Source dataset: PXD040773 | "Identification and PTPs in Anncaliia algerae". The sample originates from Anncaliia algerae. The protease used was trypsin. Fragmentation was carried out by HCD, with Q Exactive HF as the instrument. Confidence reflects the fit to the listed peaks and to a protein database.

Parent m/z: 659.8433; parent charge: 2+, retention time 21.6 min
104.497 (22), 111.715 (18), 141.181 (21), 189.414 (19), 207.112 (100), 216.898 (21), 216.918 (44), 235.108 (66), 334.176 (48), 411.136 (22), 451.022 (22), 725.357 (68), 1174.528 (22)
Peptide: SFVFLPHETNK 90%
Calculated mass: 1317.6717 Da; Error: +0.2 ppm; Backbone bonds with an ion: 3 of 10; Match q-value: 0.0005; Protein match: Rab-GAP TBC domain-containing protein (H312_00421, A0A059F587); Order not fixed by the main ion series: S1-F2, F4-L5, P6-K11
What each peak is: {"207.11": "a2", "235.11": "b2", "334.18": "b3", "725.36": "y6"}